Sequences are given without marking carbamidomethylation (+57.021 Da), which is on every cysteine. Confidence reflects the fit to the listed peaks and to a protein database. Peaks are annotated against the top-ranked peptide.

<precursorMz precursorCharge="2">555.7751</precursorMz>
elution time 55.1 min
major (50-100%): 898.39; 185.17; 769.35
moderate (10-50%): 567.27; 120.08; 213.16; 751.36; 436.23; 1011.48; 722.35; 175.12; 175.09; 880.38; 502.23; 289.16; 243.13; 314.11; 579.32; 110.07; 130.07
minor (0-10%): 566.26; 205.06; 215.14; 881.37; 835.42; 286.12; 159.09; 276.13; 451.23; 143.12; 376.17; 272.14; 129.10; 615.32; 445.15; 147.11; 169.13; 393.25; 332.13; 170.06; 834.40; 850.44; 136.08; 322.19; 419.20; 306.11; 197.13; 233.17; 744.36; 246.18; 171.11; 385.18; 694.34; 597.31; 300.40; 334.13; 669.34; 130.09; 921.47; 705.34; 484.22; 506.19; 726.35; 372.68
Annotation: 175.12 -> y1 | 289.16 -> y2 | 436.23 -> y3 | 567.27 -> y4 | 769.35 -> y5 | 385.18 -> y5^2 | 898.39 -> y6 | 1011.48 -> y7 | 213.16 -> b2 | 272.14 -> y2-17 | 419.20 -> y3-17 | 880.38 -> y6-18 | 881.37 -> y6-17 | 185.17 -> a2 | 215.14 -> int(LE-28) | 243.13 -> int(LE) | 314.11 -> int(EW[Oxidation]-18) | 332.13 -> int(EW[Oxidation]) | 120.08 -> imm. F | 159.09 -> imm. W
Call: VLEW[Oxidation]MFNR, 0.90
Modified residues: oxidation on W4 | Chemical formula: C51H75N13O13S | Calculated mass: 1109.5328 Da | Backbone bonds with an ion: 7 of 7 | Observed mass: 1109.536 Da | Residues whose order the peaks leave open: none

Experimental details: Organism(s): Homo sapiens. The protein sample was treated with trypsin for digestion. Instrument: Q Exactive (fragmentation by HCD).